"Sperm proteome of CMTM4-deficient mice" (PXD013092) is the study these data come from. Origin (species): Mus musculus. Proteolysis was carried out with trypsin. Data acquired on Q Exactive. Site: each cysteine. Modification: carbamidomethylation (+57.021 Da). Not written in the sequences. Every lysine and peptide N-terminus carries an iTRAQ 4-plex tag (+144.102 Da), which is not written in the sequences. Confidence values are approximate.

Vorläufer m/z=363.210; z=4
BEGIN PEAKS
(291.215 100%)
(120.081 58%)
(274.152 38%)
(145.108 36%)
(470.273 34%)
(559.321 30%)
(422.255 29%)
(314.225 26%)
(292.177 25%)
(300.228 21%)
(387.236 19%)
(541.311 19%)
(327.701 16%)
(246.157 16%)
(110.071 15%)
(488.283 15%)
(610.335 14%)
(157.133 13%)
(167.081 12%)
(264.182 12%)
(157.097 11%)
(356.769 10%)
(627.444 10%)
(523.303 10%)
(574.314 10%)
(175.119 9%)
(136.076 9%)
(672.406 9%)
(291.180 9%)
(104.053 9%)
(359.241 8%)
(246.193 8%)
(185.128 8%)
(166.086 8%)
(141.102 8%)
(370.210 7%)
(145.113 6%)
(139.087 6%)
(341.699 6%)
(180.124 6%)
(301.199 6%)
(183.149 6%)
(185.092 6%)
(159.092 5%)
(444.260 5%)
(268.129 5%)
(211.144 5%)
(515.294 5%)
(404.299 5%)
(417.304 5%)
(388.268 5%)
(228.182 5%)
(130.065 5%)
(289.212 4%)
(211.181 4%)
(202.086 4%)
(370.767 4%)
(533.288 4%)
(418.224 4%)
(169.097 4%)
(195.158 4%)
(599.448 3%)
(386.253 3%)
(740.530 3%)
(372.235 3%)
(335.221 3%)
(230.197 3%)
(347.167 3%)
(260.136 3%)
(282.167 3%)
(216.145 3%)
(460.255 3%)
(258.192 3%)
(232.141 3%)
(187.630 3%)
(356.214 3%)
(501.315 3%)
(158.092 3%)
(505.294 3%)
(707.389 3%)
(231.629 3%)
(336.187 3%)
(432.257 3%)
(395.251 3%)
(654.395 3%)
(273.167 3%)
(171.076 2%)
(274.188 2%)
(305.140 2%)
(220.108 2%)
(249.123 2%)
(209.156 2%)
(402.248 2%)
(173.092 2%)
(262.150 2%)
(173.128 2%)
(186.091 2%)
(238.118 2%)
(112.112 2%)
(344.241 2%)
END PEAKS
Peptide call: EITALAPSTMK
Est. probability: 0.99
PTMs: only the fixed ones
Formula: C58[13C]6H112N14[15N]2O19S
Explained intensity: 43%
Cleavages seen: 10 of 10
Residues the ladder does not order: none
Peaks accounted for:
M immonium	104.05
whole tag	145.11
a1	246.16
b1	274.15
y1-NH3	274.19
y1	291.22
a2	359.24
b2	387.24
y2	422.26
b3-H2O	470.27
b3	488.28
y3-H2O	505.29
y3	523.30
b4-H2O	541.31
b4	559.32
y4	610.34
b5-H2O	654.40
b5	672.41
y5	707.39